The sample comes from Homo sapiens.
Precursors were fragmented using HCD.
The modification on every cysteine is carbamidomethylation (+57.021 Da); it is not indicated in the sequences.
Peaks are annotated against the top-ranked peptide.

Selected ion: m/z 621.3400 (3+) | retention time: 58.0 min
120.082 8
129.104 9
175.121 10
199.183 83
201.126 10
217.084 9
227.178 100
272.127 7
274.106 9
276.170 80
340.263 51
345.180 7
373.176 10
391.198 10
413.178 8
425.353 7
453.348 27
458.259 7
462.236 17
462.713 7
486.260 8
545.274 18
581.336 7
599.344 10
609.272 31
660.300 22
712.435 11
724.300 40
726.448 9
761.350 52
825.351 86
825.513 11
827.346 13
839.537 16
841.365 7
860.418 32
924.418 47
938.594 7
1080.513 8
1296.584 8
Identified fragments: 175.121 y(1) +R, 276.170 y(2) +T, 391.198 y(3) +D, 462.236 y(4) +A, 609.272 y(5) +M[+15.9949], 724.300 y(6) +D, 825.351 y(7) +T, 413.178 y(7)++, 924.418 y(8) +V, 462.713 y(8)++, 1080.513 y(10) +GV, 1296.584 y(12) +TD, 227.178 b(2) +IL, 340.263 b(3) +L, 453.348 b(4) +I, 839.537 b(8), 938.594 b(9) +V, 545.274 y(5)-CH4SO, 660.300 y(6)-CH4SO, 761.350 y(7)-CH4SO, 860.418 y(8)-CH4SO, 199.183 a(2), 425.353 a(4), 201.126 internal VT, 217.084 internal TD, 272.127 internal DGV, 274.106 internal TDG, 373.176 internal TDGV
Call: ILLILTDGVVTDM[+15.9949]ADTR
Estimated probability: 99%
Not ruled out: none
Chemical formula: C80H140N20O28S
Mass error: +6.2 ppm
Backbone bonds with an ion: 14 of 16
Protein: Copine-7 (CPNE7, Q9UBL6)
Position in protein: 513-529
Protein's organism: Homo sapiens
Order not fixed by the main ion series: T6-D7